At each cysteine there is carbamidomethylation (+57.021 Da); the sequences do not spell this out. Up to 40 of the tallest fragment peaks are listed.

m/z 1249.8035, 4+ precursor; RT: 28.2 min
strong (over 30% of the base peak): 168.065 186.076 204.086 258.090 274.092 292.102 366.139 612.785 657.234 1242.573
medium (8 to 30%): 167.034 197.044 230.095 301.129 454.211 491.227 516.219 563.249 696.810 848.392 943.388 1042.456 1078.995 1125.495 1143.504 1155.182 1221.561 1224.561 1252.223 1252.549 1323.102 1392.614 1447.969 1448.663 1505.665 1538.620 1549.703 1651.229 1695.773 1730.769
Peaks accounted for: none
Candidates: no reliable match

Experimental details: Sample details: material: plasma. The enzyme used for digestion was trypsin. Dissociation method: HCD.